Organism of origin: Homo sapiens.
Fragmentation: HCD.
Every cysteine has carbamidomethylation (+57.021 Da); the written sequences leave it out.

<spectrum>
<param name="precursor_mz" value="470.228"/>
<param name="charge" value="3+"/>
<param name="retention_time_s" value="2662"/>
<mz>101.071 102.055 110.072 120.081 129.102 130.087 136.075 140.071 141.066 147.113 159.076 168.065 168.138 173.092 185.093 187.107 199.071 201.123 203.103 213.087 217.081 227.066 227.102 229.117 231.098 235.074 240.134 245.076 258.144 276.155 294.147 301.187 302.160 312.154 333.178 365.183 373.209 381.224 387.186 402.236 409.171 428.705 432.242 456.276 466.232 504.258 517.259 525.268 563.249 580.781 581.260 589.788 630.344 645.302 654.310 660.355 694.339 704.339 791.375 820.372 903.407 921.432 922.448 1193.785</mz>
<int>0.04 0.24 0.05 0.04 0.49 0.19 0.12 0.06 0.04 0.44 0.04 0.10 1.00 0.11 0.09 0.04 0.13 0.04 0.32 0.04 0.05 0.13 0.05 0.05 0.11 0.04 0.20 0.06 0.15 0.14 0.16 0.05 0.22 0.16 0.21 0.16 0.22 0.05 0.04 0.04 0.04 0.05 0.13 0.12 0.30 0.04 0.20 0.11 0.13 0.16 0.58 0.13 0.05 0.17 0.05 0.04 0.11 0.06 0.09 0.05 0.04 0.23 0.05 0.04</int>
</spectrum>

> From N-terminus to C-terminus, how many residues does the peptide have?
A total of 12 residues.

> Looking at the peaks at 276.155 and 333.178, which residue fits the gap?
The interval measures 57.023 and matches glycine (G), residue mass 57.021.

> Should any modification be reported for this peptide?
No reportable modification.

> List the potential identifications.
TEEKTCDLVGEK
How sure: firm, 99%

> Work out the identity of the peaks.
129.102 -> y1-H2O+; 147.113 -> y1+; 203.103 -> a2+; 102.055 -> imm. E; 921.432 -> y8+; 333.178 -> y3+; 130.087 -> y1-NH3+; 645.302 -> y11-H2O++; 580.781 -> y10-H2O++; 258.144 -> y2-H2O+; 276.155 -> y2+; 432.242 -> y4+; 589.788 -> y10++; 231.098 -> b2+; 525.268 -> y9++; 654.310 -> y11++; 660.355 -> y6+; 213.087 -> b2-H2O+; 387.186 -> EEK internal

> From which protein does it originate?
Cation-dependent mannose-6-phosphate receptor (M6PR, P20645), residues 27 to 38.

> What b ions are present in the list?
b2.

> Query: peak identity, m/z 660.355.
The signal at m/z 660.355 corresponds to y6+, namely the last 6 residues (DLVGEK), charge 1+.

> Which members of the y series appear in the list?
y1, y2, y3, y4, y6, y8, y9, y10 and y11.